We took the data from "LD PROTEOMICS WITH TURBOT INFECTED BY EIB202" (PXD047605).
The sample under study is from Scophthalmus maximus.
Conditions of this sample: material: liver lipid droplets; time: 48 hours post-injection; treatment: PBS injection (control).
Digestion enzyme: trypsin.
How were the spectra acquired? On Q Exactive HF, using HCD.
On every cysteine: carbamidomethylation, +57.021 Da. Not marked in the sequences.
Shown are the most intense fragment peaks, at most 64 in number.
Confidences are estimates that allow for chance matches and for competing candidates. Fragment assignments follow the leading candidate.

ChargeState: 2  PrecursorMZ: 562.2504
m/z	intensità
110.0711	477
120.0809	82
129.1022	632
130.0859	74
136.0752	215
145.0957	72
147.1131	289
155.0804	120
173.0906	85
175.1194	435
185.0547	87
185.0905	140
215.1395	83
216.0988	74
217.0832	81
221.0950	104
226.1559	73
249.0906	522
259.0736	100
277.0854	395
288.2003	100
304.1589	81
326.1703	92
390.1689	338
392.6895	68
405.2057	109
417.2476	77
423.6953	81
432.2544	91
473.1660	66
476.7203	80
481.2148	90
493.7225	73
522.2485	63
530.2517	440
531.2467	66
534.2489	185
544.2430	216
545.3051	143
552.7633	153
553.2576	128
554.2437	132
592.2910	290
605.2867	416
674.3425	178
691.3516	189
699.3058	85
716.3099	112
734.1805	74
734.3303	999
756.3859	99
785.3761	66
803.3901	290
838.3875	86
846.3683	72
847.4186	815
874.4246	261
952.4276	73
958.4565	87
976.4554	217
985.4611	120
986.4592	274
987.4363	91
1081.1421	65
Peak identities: 175.1194 [y1], 304.1589 [y2], 405.2057 [y3], 534.2489 [y4], 605.2867 [y5], 734.3303 [y6], 847.4186 [y7], 976.4554 [y8], 277.0854 [b2], 390.1689 [b3], 716.3099 [y6-H2O], 958.4565 [y8-H2O], 259.0736 [b2-H2O], 326.1703 [b3-CH4SO], 249.0906 [a2], 530.2517 [precursor-CH4SO²⁺]
What it could be:
- M(ox)EIEAETER, probability 0.99
Modifications: oxidation on M1
Calculated mass: 1122.4863 Da
Bond coverage: 8 of 8
Neutral mass: 1122.486 Da
Probable co-eluting peptide: ATNM(ox)VCSAVR, 2+, precursor 562.76. Ions: 173.0906 [b2], 432.2544 [y4], 691.3516 [y6], 838.3875 [y7], 952.4276 [y8]